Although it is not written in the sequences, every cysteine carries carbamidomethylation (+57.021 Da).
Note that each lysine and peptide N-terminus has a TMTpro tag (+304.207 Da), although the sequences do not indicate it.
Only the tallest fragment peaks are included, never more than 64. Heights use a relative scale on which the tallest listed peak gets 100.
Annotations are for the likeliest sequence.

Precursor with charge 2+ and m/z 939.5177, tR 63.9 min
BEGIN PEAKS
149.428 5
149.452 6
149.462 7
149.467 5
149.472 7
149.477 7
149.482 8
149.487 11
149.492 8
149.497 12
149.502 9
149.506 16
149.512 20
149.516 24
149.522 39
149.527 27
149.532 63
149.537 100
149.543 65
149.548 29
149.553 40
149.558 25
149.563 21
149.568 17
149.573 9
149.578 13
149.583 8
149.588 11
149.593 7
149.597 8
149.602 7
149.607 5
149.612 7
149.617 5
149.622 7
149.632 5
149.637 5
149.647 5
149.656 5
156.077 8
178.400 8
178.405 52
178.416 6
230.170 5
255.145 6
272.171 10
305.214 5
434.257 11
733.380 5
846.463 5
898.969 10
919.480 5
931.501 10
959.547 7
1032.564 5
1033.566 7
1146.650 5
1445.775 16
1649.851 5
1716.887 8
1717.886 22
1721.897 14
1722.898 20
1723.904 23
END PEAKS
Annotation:
272.171 y2
919.480 y7
1032.564 y8
434.257 b1
733.380 b4
846.463 b5
959.547 b6
255.145 y2-NH3
305.214 cleaved tag
ID: EGNQLLCFQVLPR [high]
Mods: only the fixed ones
Calculated mass: 1877.0154 Da
Precursor error: +2.9 ppm
Intensity explained: 6%
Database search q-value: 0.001
Taxon: Homo sapiens
Observed mass: 1877.021 Da

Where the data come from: The sample derives from Homo sapiens. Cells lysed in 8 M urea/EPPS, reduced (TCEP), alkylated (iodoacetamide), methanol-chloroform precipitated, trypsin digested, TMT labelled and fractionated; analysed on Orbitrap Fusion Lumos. Proteolytic enzyme: trypsin. Fragment spectra were generated by HCD and measured on Orbitrap Fusion Lumos.